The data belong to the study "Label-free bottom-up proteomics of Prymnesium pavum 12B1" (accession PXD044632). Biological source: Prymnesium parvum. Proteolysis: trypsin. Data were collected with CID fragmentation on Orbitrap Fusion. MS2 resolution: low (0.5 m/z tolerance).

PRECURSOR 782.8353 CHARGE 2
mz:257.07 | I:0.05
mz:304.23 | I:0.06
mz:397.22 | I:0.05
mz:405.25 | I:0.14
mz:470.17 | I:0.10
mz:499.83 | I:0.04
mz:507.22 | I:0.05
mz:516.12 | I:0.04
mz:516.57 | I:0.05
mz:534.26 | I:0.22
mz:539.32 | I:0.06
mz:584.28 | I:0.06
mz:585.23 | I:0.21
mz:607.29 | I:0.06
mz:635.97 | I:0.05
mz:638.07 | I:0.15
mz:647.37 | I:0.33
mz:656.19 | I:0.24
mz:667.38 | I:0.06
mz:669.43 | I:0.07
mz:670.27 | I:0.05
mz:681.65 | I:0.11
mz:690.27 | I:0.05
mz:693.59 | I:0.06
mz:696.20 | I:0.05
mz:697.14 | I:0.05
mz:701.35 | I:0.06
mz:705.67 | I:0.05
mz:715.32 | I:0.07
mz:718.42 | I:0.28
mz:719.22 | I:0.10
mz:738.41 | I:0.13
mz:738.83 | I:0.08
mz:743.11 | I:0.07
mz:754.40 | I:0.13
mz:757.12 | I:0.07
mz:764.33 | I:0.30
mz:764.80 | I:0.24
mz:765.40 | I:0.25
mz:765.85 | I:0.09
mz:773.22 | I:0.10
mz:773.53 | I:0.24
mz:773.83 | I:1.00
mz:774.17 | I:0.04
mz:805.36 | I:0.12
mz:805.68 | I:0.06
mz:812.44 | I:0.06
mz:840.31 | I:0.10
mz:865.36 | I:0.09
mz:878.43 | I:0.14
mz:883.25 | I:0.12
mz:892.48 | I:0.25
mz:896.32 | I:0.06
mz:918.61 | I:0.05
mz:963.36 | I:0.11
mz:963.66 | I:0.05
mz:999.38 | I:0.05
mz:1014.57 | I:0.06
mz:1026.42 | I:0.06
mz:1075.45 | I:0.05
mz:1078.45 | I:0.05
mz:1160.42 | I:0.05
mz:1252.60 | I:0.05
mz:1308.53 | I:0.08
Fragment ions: y2 at 304.23 | y3 at 405.25 | y4 at 534.26 | y5 at 647.37 | y6 at 718.42 | y7 at 805.36 | y8 at 892.48 | y9 at 963.36 | y10 at 1078.45 | y12 at 1308.53 | b2 at 257.07 | b11 at 1160.42 | y6-NH3 at 701.35 | b4-NH3 at 470.17 | b5-H2O at 584.28 | b5-NH3 at 585.23 | b6-NH3 at 656.19 | b10-NH3 at 1014.57 | p-H2O(2+) at 773.83 | y6 iso1 at 719.22
Peptide candidates:
#1 QQDDDASSAIETER [very strong, 99%]
Chemical formula: C60H97N19O30
Calculated mass: 1563.6649 Da
Precursor error: -5.6 ppm
Share of listed intensity explained: 48%
Cleavages seen: 10 of 13
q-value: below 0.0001
Organism: Prymnesium parvum
Measured neutral mass: 1563.656 Da
Order not shown by the fragments: E13-R14